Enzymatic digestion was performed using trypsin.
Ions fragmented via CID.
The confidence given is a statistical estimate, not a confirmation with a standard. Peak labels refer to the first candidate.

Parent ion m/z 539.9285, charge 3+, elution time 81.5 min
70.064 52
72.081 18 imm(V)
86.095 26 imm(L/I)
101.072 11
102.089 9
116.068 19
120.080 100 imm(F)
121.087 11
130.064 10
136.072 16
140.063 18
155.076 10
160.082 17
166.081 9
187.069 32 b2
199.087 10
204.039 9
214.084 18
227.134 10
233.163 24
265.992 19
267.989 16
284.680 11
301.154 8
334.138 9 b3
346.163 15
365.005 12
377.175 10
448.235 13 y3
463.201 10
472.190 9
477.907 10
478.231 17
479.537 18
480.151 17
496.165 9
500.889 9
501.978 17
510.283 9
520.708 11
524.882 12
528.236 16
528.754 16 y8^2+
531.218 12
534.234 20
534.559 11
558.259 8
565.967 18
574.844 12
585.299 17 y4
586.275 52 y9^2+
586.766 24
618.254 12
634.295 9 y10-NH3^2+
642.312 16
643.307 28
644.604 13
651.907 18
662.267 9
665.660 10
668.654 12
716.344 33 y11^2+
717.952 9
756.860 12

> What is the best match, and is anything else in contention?
DAFLDADWVHC(+57.02)IR - 0.90